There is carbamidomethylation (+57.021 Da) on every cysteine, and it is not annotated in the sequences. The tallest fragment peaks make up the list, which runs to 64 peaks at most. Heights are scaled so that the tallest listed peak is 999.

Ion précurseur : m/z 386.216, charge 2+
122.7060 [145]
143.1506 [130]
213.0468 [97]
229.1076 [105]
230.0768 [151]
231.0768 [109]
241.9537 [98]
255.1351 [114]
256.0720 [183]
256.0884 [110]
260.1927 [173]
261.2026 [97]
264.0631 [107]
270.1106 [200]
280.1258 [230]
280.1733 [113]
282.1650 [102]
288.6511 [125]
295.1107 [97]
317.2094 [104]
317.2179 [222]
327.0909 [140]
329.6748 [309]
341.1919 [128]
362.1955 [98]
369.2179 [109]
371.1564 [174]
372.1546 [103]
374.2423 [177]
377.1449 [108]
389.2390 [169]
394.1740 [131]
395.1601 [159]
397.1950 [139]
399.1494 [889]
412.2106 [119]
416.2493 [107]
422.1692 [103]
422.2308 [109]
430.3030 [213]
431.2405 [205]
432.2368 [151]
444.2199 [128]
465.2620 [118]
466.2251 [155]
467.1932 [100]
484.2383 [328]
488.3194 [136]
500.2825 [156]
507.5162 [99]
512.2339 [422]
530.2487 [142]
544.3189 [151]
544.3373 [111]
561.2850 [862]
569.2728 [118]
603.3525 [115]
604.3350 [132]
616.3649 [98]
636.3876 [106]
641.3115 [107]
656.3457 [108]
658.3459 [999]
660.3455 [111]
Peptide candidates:
- IPGDELK 90%
Modifications: none
Calculated monoisotopic mass: 770.4174 Da
Matched intensity: 39%
Cleavages seen: 4 of 6
From protein: E3 ubiquitin-protein ligase HERC2 (HERC2, O95714)
Taxon: Homo sapiens
Precursor neutral mass: 770.417 Da
Residues the ladder does not order: G3-D4, L6-K7
Peaks accounted for: {"y6": 658.35, "int PGDE": 399.15, "y5": 561.29, "b5": 512.23, "a5": 484.24, "y6 2+": 329.67, "int PGD": 270.11, "y2": 260.19, "y3": 389.24, "y6-NH3": 641.31}

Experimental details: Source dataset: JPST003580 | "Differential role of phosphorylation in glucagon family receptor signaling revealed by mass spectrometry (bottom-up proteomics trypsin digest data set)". Sample: Homo sapiens. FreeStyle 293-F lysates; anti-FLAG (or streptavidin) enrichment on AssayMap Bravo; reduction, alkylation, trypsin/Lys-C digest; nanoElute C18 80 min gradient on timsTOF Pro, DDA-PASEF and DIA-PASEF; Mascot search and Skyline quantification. Protease: trypsin.